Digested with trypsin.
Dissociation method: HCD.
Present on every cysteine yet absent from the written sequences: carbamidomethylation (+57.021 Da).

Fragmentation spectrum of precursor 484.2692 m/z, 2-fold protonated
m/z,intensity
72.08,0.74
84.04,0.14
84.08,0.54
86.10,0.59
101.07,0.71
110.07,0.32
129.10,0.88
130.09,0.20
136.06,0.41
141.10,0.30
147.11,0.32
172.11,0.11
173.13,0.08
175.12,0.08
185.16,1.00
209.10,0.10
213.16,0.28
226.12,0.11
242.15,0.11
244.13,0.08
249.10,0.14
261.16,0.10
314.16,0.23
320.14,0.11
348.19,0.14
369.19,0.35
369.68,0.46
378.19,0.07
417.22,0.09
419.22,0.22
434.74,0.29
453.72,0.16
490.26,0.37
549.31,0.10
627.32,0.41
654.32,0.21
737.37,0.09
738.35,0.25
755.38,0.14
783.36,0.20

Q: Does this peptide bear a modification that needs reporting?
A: No, none.

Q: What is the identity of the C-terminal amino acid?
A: K = lysine.

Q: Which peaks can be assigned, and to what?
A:
- 147.11: y1 +K
- 261.16: y2 +N
- 348.19: y3 +S
- 419.22: y4 +A
- 490.26: y5 +A
- 627.32: y6 +H
- 314.16: y6²⁺
- 755.38: y7 +Q
- 378.19: y7²⁺
- 434.74: y8²⁺ +L
- 213.16: b2 +VL
- 549.31: b5 +QHA
- 129.10: y1-H2O
- 130.09: y1-NH3
- 244.13: y2-NH3
- 737.37: y7-H2O
- 738.35: y7-NH3
- 369.19: y7-H2O²⁺
- 369.68: y7-NH3²⁺
- 185.16: a2
- 209.10: int. HA
- 242.15: int. LQ
- 72.08: imm V
- 84.04: imm Q-NH3
- 84.08: imm K-NH3
- 86.10: imm L/I
- 101.07: imm Q
- 110.07: imm H

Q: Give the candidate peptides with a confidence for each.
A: VLQHAASNK (prob. 99%)